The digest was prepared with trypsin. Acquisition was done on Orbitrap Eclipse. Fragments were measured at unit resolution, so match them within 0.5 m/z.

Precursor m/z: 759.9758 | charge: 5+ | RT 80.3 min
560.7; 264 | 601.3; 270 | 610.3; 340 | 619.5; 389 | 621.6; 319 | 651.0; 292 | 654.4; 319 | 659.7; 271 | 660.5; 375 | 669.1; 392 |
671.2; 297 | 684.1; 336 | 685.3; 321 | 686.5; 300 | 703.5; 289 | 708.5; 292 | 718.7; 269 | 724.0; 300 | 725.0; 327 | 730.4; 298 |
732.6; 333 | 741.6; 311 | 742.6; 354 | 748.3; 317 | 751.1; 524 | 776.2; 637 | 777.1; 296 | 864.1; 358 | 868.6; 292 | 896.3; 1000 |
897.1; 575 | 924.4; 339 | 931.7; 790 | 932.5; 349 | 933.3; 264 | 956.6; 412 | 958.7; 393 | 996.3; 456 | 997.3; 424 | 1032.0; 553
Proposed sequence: EMIESM(ox)KEGSVVVDLAAEAGGNFETTKPGELYIHK
Certainty: about even
Alternative assignments: EM(ox)IESMKEGSVVVDLAAEAGGNFETTKPGELYIHK (about even)
Interpreted peaks, taking the likeliest candidate: 956.6 y8 | 708.5 y12^2 | 931.7 y17^2 | 621.6 y17^3 | 996.3 y18^2 | 619.5 b11^2 | 718.7 b13^2 | 1032.0 b20^2 or y19^2